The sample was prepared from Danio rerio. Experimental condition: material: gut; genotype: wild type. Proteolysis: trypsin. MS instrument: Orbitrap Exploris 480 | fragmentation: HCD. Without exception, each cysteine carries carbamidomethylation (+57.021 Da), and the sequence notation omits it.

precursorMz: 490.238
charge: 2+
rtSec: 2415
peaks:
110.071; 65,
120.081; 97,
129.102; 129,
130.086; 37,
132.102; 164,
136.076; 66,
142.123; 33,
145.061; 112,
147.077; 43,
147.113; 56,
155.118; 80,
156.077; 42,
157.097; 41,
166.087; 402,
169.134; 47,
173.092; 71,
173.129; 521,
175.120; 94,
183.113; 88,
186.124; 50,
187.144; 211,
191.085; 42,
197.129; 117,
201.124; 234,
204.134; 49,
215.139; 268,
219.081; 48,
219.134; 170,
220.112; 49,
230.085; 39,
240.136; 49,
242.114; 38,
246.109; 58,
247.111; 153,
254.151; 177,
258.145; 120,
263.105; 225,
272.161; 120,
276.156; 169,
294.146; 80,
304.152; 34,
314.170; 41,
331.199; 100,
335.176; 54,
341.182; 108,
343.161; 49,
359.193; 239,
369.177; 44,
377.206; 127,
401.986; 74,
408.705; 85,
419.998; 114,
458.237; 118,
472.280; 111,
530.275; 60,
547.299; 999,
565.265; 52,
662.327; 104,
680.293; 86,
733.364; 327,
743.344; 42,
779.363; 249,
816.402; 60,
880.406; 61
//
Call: VM(ox)ADPFQR
Est. probability: 0.99
PTMs: oxidation on M2 | Chemical formula: C42H66N12O13S | Calculated monoisotopic mass: 978.4593 Da | Protein: Uncharacterized protein ces2b (ces2b, A0A8M9PZ17) | Neutral mass: 978.461 Da | Cleavage: one end was not made by the enzyme | Residues whose order the peaks leave open: P5-Q7
Interpreted peaks: 120.08 (imm F), 175.12 (y1), 183.11 (b2-CH4SO), 247.11 (b2), 254.15 (b3-CH4SO), 369.18 (b4-CH4SO), 458.24 (p-CH4SO^2+), 530.28 (y4-NH3), 547.30 (y4), 662.33 (y5), 733.36 (y6), 816.40 (y7-CH4SO), 880.41 (y7)